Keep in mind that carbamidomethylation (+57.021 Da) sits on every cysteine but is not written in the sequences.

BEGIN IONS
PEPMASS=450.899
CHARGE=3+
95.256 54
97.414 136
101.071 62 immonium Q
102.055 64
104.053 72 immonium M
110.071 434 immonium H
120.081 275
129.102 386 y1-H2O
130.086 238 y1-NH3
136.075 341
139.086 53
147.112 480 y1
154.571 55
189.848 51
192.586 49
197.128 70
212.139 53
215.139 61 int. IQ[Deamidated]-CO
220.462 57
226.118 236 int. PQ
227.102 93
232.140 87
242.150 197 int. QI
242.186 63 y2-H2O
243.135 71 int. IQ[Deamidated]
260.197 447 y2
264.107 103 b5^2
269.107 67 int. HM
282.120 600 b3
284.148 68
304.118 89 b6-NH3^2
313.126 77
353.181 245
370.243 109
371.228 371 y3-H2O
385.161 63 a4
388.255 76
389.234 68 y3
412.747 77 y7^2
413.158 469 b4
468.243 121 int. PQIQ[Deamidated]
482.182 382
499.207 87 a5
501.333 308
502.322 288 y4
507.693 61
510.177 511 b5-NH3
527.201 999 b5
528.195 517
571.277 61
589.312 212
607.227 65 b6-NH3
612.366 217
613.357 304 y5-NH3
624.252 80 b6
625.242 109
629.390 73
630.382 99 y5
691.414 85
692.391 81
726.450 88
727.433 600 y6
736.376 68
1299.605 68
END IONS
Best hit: SGHMNPPQIQ[Deamidated]LK
Estimated confidence: 60%
Alternatives: SGHMNPPQ[Deamidated]IQLK, probability 35%
The site of the modification is ambiguous.

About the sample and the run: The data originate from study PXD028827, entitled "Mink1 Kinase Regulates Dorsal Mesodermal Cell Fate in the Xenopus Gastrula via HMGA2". Sampled organism(s): Xenopus tropicalis. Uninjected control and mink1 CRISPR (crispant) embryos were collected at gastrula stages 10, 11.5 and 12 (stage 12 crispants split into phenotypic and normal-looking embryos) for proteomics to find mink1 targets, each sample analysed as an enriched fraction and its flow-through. Sample conditions: material: whole embryo lysate, soluble fraction; genotype: wild type; treatment: uninjected control; time: stage 12. Instrument for these spectra: LTQ Orbitrap Elite.